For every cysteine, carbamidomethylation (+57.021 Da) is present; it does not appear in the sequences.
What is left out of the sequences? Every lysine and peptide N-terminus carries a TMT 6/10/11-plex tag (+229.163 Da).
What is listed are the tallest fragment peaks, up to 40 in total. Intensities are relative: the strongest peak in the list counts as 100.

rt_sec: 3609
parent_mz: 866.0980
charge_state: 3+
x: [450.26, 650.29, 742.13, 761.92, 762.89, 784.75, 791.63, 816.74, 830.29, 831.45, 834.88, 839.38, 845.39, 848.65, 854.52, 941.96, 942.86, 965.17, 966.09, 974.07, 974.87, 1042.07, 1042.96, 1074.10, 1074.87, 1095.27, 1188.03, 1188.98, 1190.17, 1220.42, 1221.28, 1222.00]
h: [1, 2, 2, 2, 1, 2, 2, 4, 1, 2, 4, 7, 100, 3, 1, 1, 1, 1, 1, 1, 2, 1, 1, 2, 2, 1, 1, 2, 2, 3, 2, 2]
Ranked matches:
1) EM(ox)KPPTSQEEWEAEFQR (prob. 60%)
Neutral mass: 2595.272 Da
Fragment annotation: 816.74 = b10 2+, 845.39 = b3-H2O

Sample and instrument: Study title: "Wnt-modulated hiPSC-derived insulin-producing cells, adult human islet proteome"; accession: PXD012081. This sample is of Homo sapiens origin. Protein digestion was performed with trypsin. How were the spectra acquired? On Orbitrap Fusion, using CID. Low-resolution MS/MS; allow 0.5 m/z on fragment masses.